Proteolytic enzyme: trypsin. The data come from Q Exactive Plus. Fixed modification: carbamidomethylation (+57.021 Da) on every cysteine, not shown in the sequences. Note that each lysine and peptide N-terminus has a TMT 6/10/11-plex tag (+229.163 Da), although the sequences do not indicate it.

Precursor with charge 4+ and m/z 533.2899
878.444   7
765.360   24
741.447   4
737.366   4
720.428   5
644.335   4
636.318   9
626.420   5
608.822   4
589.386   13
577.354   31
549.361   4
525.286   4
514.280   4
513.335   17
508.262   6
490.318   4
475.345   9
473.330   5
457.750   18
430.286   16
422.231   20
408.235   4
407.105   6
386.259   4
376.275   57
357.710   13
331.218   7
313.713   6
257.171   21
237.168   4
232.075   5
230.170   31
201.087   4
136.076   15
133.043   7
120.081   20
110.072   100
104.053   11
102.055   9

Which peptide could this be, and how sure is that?
1) TVFHEALACMDLHK (0.90)

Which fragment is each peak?
immonium H = 110.07 | y1 = 376.28 | b3 = 577.35 | cleaved tag = 230.17 | y2^2 = 257.17 | b5^2 = 422.23 | immonium F = 120.08 | b6^2 = 457.75 | y2 = 513.34 | b2 = 430.29 | b4^2 = 357.71 | immonium M = 104.05 | immonium E = 102.06 | b1 = 331.22 | immonium C(cam) = 133.04 | internal CMD = 407.11 | y3^2 = 313.71 | internal AC = 232.08 | y3 = 626.42 | y9^2 = 644.34 | a3 = 549.36 | y4 = 741.45 | internal EA = 201.09 | y8^2 = 608.82

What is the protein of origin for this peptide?
Lipocalin/cytosolic fatty-acid binding domain-containing protein (A0A8C0NNL4), residues 271 to 284; the same sequence is also encoded elsewhere (other genes: 1).